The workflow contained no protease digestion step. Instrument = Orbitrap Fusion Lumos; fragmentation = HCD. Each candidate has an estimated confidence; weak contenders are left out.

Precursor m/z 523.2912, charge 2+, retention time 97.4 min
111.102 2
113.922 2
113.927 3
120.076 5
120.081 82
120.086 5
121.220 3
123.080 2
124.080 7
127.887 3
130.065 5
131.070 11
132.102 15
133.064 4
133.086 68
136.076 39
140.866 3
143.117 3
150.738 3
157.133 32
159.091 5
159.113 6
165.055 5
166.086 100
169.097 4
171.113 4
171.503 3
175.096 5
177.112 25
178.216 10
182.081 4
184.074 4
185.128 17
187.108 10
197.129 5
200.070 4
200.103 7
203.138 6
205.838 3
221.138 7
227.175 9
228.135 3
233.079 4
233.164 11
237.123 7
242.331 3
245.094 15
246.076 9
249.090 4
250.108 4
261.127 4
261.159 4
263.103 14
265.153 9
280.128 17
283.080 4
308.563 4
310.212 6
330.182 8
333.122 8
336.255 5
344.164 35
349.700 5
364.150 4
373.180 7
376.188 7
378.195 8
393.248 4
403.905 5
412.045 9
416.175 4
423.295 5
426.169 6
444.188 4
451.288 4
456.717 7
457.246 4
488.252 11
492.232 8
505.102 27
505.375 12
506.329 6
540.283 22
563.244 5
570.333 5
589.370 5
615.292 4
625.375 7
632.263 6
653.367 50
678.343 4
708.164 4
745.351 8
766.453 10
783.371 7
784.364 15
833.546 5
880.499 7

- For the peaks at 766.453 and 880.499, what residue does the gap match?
  A gap of 114.046 fits asparagine (N), residue mass 114.043.

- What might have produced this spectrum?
  M(ox)PVPVILNF - firm

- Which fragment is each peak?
  F immonium = 120.081 | y1 = 166.086 | b2 = 245.094 | y2-NH3 = 263.103 | y2 = 280.128 | int PVI = 310.212 | b3 = 344.164 | y3-NH3 = 376.188 | int PVPV = 393.248 | int PVIL = 423.295 | b5 = 540.283 | b6-CH4SO = 589.370 | a6 = 625.375 | b6 = 653.367 | b7 = 766.453 | b8 = 880.499

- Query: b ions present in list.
  b2, b3, b5, b6, b7 and b8.

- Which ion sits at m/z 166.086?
  Assignment for m/z 166.086: y1, i.e. the last residue (F), charge 1+.